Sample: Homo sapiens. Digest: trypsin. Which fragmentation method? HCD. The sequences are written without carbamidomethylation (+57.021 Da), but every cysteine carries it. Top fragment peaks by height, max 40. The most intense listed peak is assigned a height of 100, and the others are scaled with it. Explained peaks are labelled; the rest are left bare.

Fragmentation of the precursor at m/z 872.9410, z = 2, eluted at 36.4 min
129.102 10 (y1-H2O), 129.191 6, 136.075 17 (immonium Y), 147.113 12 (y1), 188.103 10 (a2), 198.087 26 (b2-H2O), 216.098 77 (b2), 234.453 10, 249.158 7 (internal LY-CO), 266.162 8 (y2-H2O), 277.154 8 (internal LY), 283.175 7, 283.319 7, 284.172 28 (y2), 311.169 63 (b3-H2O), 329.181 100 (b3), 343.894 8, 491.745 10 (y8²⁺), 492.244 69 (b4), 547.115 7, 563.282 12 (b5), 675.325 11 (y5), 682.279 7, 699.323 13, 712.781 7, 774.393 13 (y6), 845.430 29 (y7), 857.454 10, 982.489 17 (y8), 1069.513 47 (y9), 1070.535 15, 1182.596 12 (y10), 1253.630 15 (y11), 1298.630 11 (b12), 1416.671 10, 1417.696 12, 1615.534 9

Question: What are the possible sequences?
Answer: (carb)-ATLYALSHAVNNYHK
Posterior probability: 99%

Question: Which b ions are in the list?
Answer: b2, b3, b4, b5 and b12.

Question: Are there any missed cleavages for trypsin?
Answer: Missed cleavages: none.

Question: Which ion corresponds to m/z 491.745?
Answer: Peak at m/z 491.745, assigned y8²⁺: the last 8 residues (HAVNNYHK), charge 2+.

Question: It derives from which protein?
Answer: Apolipoprotein B-100 (APOB, P04114), residues 440 to 454.